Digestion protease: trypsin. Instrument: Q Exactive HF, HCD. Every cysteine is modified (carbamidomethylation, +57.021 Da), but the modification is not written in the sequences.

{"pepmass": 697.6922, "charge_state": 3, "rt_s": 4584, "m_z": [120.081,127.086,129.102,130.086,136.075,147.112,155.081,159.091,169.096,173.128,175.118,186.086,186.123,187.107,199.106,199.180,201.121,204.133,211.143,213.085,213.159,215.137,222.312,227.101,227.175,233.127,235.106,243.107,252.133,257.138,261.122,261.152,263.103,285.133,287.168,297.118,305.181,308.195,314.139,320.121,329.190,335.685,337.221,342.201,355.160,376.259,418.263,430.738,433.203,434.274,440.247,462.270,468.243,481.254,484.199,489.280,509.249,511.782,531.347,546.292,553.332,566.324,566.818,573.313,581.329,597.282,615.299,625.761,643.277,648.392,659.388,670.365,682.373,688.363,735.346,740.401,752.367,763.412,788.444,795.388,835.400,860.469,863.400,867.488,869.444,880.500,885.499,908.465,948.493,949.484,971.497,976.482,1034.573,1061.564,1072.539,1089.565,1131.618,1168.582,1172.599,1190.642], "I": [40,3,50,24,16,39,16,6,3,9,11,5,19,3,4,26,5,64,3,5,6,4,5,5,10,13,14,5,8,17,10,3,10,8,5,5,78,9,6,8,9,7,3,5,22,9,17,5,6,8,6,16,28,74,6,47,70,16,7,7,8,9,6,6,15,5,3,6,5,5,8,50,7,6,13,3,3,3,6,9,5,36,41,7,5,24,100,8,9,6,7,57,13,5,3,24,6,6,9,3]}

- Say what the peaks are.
  y1 = 147.112 | y6 = 648.392 | y7 = 763.412 | y8 = 860.469 | y8^2 = 430.738 | b2 = 227.175 | b3 = 342.201 | b5 = 546.292 | y1-18 = 129.102 | y1-17 = 130.086 | y4-17^2 = 215.137 | y9-17 = 971.497 | a2 = 199.180 | imm. F = 120.081

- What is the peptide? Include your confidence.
  LIDFGIANQMQPDTTSIVK, probability 0.99